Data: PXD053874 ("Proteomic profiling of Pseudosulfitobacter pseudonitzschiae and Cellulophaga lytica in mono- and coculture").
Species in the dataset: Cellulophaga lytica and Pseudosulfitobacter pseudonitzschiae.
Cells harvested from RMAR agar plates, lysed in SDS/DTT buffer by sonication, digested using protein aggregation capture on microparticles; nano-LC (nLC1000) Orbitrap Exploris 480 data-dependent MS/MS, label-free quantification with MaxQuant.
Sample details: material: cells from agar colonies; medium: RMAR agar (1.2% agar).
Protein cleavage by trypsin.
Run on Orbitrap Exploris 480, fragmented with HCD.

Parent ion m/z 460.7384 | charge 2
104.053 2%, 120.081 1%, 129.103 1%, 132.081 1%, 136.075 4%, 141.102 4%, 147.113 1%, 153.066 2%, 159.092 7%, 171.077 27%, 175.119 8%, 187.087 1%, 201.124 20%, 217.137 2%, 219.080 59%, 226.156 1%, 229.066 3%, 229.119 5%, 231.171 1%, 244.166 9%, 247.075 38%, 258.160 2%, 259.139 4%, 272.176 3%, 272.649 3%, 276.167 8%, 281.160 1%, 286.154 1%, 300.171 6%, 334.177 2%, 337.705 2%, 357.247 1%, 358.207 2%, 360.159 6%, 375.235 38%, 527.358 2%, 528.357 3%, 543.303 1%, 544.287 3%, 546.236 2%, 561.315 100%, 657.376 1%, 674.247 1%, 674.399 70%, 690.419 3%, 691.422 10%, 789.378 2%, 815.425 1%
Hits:
  DMLWVTR - 99%
PTMs: none
Molecular formula: C41H65N11O11S
Theoretical neutral mass: 919.4586 Da
Precursor mass error: +4.0 ppm
Backbone bonds with an ion: 5 of 6
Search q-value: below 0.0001
From protein: Zinc-dependent metalloprotease (Celly_1656, F0RAS4)
Location: 85-91
Taxon: Cellulophaga lytica
Neutral mass: 919.462 Da
Order not fixed by the main ion series: D1-M2
Explained peaks:
m/z 104.05: Imm-M
m/z 159.09: Imm-W
m/z 175.12: y1
m/z 201.12: internal VT
m/z 219.08: a2
m/z 229.07: b2-H2O
m/z 247.08: b2
m/z 258.16: internal WV-CO
m/z 259.14: y2-NH3
m/z 272.18: internal LW-CO
m/z 272.65: y4-NH3(2+)
m/z 276.17: y2
m/z 281.16: y4(2+)
m/z 286.15: internal WV
m/z 300.17: internal LW
m/z 337.71: y5(2+)
m/z 358.21: y3-NH3
m/z 360.16: b3
m/z 375.24: y3
m/z 543.30: y4-H2O
m/z 544.29: y4-NH3
m/z 546.24: b4
m/z 561.32: y4
m/z 657.38: y5-NH3
m/z 674.40: y5